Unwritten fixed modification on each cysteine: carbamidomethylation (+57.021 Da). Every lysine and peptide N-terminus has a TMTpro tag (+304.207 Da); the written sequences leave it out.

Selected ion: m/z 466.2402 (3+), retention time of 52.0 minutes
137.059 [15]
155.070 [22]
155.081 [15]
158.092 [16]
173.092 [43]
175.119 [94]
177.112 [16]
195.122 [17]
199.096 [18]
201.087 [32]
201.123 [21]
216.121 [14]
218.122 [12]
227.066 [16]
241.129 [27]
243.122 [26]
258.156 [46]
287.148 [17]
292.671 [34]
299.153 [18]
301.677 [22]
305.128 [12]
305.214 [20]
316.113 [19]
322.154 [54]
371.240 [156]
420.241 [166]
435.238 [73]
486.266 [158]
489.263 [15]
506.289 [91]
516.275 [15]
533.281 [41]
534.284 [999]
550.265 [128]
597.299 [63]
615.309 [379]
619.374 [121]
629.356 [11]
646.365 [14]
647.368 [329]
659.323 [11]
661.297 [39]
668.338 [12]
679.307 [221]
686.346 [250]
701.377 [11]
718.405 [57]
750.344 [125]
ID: DNLAEDIM(ox)R (0.99)
Mods: oxidation on M8; Elemental formula: C51[13C]7H98N14[15N]2O21S; Monoisotopic mass: 1395.6989 Da; Error: -0.1 ppm; Bond coverage: 8 of 8; Source protein: Vimentin (VIM, P08670); Location: 176-184; Protein's organism: Homo sapiens; Neutral mass: 1395.699 Da; Residues whose order the peaks leave open: none
Fragment matches:
| m/z | ion |
|---|---|
| 158.092 | y1-NH3 |
| 173.092 | AE-CO internal |
| 175.119 | y1 |
| 201.087 | AE internal |
| 218.122 | y3²⁺ |
| 258.156 | y2-CH4SO |
| 305.128 | y2-NH3 |
| 305.214 | tag ion |
| 316.113 | AED internal |
| 322.154 | y2 |
| 371.240 | y3-CH4SO |
| 420.241 | b1 |
| 435.238 | y3 |
| 486.266 | y4-CH4SO |
| 506.289 | a2 |
| 516.275 | b2-H2O |
| 534.284 | b2 |
| 550.265 | y4 |
| 615.309 | y5-CH4SO |
| 619.374 | a3 |
| 629.356 | b3-H2O |
| 647.368 | b3 |
| 661.297 | y5-H2O |
| 679.307 | y5 |
| 686.346 | y6-CH4SO |
| 701.377 | b4-NH3 |
| 718.405 | b4 |
| 750.344 | y6 |

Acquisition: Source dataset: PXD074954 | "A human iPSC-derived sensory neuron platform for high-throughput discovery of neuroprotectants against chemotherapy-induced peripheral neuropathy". Source organism: Homo sapiens. Sample details: run type: fraction series; extract: Fe-NTA phosphopeptide enrichment; fraction: 2. The peptides come from proteins digested with trypsin. Fragmentation by HCD; spectra measured on Orbitrap Ascend.